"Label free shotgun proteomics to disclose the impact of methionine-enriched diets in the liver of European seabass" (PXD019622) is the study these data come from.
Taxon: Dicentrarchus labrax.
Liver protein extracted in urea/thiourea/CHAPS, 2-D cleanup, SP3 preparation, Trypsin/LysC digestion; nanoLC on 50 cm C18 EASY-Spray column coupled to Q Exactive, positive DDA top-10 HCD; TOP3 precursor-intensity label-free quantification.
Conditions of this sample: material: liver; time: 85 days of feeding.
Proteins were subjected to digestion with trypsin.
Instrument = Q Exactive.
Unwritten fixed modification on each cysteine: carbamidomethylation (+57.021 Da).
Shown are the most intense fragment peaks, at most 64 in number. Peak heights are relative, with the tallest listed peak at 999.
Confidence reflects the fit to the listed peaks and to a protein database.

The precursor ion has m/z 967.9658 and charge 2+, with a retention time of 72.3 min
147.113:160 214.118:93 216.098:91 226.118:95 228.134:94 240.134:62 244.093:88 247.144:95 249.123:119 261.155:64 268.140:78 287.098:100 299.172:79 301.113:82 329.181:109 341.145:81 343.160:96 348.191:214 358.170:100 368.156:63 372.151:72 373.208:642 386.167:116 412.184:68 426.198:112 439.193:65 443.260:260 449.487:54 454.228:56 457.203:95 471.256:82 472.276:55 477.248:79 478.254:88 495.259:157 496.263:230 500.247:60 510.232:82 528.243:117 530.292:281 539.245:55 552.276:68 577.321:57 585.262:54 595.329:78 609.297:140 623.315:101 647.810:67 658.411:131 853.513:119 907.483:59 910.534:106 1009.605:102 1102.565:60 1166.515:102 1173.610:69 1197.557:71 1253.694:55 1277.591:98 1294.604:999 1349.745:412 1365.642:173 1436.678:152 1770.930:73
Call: IGGDGVAAPPTNEFGYGGQK
Match confidence: strong
Molecular formula: C85H127N23O29
Error: +0.0 ppm
Bonds covered: 9 of 19
Precursor neutral mass: 1933.917 Da
Fragment annotation: y1+ 147.113, b3+ 228.134, int AAP 240.134, int GGDG 287.098, int GVAA 299.172, b4+ 343.160, int PPTNE 539.245, y5+ 552.276, y6+ 609.297, b8-H2O+ 623.315, y12++ 647.810, y11+ 1197.557, y12+ 1294.604, y13+ 1365.642, y14+ 1436.678